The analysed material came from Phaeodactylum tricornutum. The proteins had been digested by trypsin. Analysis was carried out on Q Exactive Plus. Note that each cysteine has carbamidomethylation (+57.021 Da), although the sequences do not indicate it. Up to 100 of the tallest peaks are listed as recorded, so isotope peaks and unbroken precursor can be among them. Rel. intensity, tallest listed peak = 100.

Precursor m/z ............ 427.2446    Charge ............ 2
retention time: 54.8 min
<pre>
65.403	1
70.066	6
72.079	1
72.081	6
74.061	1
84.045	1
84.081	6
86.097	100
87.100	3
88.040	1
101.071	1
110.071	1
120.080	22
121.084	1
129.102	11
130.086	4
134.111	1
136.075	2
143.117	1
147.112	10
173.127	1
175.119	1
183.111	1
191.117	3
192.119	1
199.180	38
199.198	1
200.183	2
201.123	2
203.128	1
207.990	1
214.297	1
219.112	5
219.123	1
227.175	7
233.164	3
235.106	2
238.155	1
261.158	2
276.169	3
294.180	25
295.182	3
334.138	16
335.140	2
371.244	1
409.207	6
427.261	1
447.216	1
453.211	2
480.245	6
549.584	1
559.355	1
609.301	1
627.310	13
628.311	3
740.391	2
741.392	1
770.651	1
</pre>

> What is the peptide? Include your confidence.
LLFADFK
Chance of being right: 0.99

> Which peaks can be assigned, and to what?
84.08 immonium K-NH3, 86.10 immonium L/I, 87.10 immonium L/I isotope, 88.04 immonium D, 120.08 immonium F, 121.08 immonium F isotope, 129.10 y1-H2O, 130.09 y1-NH3, 147.11 y1, 191.12 internal-FA-CO, 192.12 internal-FA-CO isotope, 199.18 a2, 200.18 a2 isotope, 219.11 internal-FA, 227.18 b2, 233.16 internal-LF-CO, 261.16 internal-LF, 276.17 y2-H2O, 294.18 y2, 295.18 y2 isotope, 334.14 internal-FAD, 335.14 internal-FAD isotope, 409.21 y3, 480.25 y4, 609.30 y5-H2O, 627.31 y5, 628.31 y5 isotope, 740.39 y6, 741.39 y6 isotope

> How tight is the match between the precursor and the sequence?
The error is +0.1 ppm, given a calculated m/z of 427.2445.

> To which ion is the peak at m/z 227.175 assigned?
m/z 227.175 is identified as b2, representing the first 2 residues (LL), charge 1+.

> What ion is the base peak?
m/z 86.097 is assigned as immonium L/I, that is, the immonium ion of leucine or isoleucine.